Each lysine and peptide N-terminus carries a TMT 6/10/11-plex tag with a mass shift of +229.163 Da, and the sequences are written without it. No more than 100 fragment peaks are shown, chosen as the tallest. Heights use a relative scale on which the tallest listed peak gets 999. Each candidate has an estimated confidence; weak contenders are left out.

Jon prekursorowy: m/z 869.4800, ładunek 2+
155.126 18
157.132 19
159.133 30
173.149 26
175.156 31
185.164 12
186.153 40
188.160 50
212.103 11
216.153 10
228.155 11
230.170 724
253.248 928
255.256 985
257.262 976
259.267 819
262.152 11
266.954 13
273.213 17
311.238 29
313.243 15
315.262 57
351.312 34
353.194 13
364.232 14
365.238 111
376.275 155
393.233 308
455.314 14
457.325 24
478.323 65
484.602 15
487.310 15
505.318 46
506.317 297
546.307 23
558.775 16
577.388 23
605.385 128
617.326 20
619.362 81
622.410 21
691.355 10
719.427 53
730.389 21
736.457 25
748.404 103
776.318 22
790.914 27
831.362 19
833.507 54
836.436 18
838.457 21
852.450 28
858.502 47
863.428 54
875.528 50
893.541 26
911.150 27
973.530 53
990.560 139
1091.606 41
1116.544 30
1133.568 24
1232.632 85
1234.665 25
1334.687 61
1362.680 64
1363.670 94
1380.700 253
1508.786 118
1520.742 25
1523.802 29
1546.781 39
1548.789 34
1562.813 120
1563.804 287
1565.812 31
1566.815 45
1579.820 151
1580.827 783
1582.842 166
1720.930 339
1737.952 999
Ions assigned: 230.170 intact tag, 365.238 a(1)+, 376.275 y(1)+, 393.233 b(1)+, 478.323 a(2)+, 487.310 y(2)-H2O+, 505.318 y(2)+, 506.317 b(2)+, 558.775 y(7)-NH3++, 577.388 a(3)+, 605.385 b(3)+, 617.326 b(8)++, 619.362 y(3)+, 719.427 b(4)+, 730.389 y(4)-H2O+, 748.404 y(4)+, 858.502 b(5)-NH3+, 863.428 y(5)+, 875.528 b(5)+, 973.530 b(6)-NH3+, 990.560 b(6)+, 1116.544 y(7)-NH3+, 1133.568 y(7)+, 1232.632 y(8)+, 1334.687 a(9)+, 1362.680 b(9)+, 1737.952 p+
Leading candidate: YLVNRDENEK
Certainty: high
PTMs: only the fixed ones
Formula: C70[13C]8H126N18[15N]2O24
Precursor error: -0.5 ppm
Intensity explained: 35%
Bond coverage: 9 of 9
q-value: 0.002
From protein: p54 protein (p54, O49927)

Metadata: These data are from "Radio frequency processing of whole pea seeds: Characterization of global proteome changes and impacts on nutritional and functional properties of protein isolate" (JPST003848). The analysed material came from Lathyrus oleraceus subsp. oleraceus. Experimental condition: material: seed protein isolate. The digesting enzyme was trypsin. Acquisition was done on Q Exactive.